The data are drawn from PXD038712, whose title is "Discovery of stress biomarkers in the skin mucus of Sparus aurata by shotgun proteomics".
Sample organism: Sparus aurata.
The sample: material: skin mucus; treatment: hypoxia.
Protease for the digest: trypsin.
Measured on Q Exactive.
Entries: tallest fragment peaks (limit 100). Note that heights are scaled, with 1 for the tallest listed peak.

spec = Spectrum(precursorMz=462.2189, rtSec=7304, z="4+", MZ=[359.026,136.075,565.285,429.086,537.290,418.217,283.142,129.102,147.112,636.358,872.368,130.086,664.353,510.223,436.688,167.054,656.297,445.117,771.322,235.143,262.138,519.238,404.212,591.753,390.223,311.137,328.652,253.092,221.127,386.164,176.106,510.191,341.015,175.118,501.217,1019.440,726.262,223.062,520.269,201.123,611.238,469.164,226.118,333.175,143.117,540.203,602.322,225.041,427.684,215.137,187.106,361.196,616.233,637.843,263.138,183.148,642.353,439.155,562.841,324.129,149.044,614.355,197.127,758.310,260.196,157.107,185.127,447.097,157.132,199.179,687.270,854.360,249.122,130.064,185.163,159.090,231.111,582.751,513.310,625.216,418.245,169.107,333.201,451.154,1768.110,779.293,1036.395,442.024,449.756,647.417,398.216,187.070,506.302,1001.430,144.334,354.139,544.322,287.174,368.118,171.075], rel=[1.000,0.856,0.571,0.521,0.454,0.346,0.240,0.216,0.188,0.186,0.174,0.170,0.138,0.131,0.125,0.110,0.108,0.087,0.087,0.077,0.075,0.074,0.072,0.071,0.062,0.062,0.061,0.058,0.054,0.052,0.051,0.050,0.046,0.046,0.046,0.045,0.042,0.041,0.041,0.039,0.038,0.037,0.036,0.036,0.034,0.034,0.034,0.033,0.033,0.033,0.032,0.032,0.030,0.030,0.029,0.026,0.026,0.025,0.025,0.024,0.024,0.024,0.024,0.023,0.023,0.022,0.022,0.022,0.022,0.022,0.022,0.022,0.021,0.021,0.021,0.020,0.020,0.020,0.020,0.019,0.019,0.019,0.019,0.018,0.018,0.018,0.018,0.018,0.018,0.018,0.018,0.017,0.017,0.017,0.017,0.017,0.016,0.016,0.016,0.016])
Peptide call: RGFGFVYFTDHDAADK (very high, 99%)
Chemical formula: C85H116N22O25
Monoisotopic mass: 1844.8482 Da
Bond coverage: 13 of 15
Neutral mass: 1844.846 Da
Order taken from the database: R1-F3
Fragment ions: 147.112 y1+ | 262.138 y2+ | 333.175 y3+ | 404.212 y4+ | 519.238 y5+ | 656.297 y6+ | 328.652 y6++ | 771.322 y7+ | 386.164 y7++ | 872.368 y8+ | 436.688 y8++ | 1019.440 y9+ | 510.223 y9++ | 591.753 y10++ | 361.196 b3+ | 418.217 b4+ | 565.285 b5+ | 283.142 b5++ | 664.353 b6+ | 129.102 y1-H2O+ | 130.086 y1-NH3+ | 854.360 y8-H2O+ | 427.684 y8-H2O++ | 1001.430 y9-H2O+ | 501.217 y9-H2O++ | 582.751 y10-H2O++ | 333.201 a3+ | 390.223 a4+ | 537.290 a5+ | 636.358 a6+ | 187.070 int. DA | 221.127 int. FT-CO | 231.111 int. FT-H2O | 235.143 int. VY-CO | 249.122 int. FT | 253.092 int. DH | 263.138 int. VY | 311.137 int. YF | 324.129 int. HDA | 354.139 int. TDH | 368.118 int. DHD | 439.155 int. DHDA | 469.164 int. TDHD | 136.075 immonium Y